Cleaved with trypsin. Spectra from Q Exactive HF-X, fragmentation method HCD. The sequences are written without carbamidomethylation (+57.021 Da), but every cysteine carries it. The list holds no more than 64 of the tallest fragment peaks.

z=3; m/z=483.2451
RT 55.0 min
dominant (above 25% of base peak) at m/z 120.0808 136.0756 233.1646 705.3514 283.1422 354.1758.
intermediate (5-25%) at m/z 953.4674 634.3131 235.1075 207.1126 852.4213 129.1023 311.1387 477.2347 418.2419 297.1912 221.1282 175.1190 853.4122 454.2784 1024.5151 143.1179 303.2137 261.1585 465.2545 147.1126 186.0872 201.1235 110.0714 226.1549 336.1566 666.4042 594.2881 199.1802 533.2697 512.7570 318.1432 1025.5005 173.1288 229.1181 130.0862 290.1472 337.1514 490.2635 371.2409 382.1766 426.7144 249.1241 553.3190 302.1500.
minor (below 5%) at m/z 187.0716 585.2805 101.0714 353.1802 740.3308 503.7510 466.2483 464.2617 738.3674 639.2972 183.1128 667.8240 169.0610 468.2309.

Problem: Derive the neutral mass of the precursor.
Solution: M = (m/z − 1.00728) × 3 = 1446.713 Da.

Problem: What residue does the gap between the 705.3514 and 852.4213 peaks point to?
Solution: The separation is 147.0699, consistent with phenylalanine (F) at residue mass 147.0684.

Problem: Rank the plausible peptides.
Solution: IFYATFATDDRK
Match probability: 0.99

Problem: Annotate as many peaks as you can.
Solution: Imm-F 120.0808; y1-H2O 129.1023; y1-NH3 130.0862; Imm-Y 136.0756; y1 147.1126; int. YA-CO 207.1126; int. TF-CO 221.1282; a2 233.1646; int. YA 235.1075; int. TF 249.1241; b2 261.1585; int. FY-CO 283.1422; y2 303.2137; int. FY 311.1387; int. YAT-H2O 318.1432; int. YAT 336.1566; y6^2 353.1802; int. FYA 382.1766; y3 418.2419; y7^2 426.7144; y8-H2O^2 468.2309; y8^2 477.2347; y9-H2O^2 503.7510; y9^2 512.7570; y4 533.2697; y10-H2O^2 585.2805; y10^2 594.2881; y5 634.3131; y11^2 667.8240; y6 705.3514; y7 852.4213; y8 953.4674; y9 1024.5151

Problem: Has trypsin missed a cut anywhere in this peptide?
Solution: 1 (after R11).